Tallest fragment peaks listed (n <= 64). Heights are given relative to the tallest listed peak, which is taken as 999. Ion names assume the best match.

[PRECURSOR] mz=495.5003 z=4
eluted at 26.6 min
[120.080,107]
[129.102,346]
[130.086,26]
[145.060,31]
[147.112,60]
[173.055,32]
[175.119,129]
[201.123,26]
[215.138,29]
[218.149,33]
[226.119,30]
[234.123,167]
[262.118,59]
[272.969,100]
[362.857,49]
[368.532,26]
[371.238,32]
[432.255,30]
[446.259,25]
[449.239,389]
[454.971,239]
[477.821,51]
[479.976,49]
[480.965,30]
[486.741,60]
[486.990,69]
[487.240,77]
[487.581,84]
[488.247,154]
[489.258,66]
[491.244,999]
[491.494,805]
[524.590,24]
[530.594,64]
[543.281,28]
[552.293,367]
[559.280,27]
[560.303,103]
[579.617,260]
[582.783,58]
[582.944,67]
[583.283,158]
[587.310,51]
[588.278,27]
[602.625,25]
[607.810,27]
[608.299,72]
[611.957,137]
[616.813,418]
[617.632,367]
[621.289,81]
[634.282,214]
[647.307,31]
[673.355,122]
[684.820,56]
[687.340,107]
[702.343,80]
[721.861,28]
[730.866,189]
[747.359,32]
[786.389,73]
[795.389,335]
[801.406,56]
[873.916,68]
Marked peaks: 175.12 y1+ +R, 432.26 y3+ +KE, 488.25 y7++, 552.29 y8++ +K, 368.53 y8+++, 616.81 y9++ +E, 673.36 y10++ +L, 449.24 y10+++, 730.87 y11++ +D, 487.58 y11+++, 795.39 y12++ +E, 530.59 y12+++, 579.62 y13+++ +F, 617.63 y14+++ +N, 634.28 b5+, 747.36 b6+ +L, 559.28 b13+++, 607.81 y9-H2O++, 608.30 y9-NH3++, 721.86 y11-H2O++, 786.39 y12-H2O++, 226.12 b2-NH3+, 491.24 precursor-NH3++++, 234.12 int. NF-CO, 262.12 int. NF, 120.08 immonium F, 491.49 precursor-NH3++++ iso1
Ranking:
1) KNFEDLEKEREEKER (confident, 99%)
Modified residues: none
Formula: C83H135N25O31
Calculated monoisotopic mass: 1977.9756 Da
Explained intensity: 68%
Backbone bonds with an ion: 11 of 14
Protein's organism: Homo sapiens
Neutral mass: 1977.972 Da
Apparently also in the isolation window: SVVDSEPVR (2+, m/z 494.26): 371.24 y3+, 587.31 y5+, 702.34 y6+, 801.41 y7+

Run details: Organism(s): Homo sapiens. Protein digestion was performed with trypsin. Fragmentation technique: HCD.